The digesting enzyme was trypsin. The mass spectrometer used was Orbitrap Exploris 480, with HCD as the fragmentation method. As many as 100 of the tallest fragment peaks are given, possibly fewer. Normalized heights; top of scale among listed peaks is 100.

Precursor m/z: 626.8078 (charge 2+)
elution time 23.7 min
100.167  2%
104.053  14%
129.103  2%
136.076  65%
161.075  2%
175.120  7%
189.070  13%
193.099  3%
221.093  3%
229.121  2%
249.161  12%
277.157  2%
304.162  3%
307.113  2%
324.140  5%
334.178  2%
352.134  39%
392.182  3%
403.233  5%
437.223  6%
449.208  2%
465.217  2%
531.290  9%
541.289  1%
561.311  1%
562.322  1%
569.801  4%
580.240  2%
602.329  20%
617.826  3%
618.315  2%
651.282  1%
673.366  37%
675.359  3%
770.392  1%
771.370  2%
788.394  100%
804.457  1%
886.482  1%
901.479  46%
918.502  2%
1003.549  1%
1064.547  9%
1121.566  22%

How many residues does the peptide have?
11 residues in total.

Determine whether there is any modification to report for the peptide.
No modifications to list.

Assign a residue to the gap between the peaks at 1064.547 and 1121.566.
Observed difference: 57.019. Matching residue: glycine (G). Residue mass: 57.021.

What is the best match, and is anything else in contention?
1. MGYIDAAQVER | 0.99

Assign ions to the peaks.
788.394 y7 | 136.076 imm Y | 901.479 y8 | 352.134 b3 | 673.366 y6 | 1121.566 y10 | 602.329 y5 | 104.053 imm M | 189.070 b2 | 249.161 YI-CO internal | 531.290 y4 | 1064.547 y9 | 175.120 y1 | 437.223 a4 | 324.140 a3 | 403.233 y3 | 304.162 y2 | 193.099 GY-CO internal | 392.182 YID internal | 221.093 GY internal | 277.157 YI internal | 161.075 a2 | 334.178 GYI internal | 449.208 GYID internal | 771.370 y7-NH3 | 465.217 b4 | 229.121 ID internal | 651.282 b6

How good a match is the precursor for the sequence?
Theoretical m/z = 626.8032, thus error = +7.4 ppm.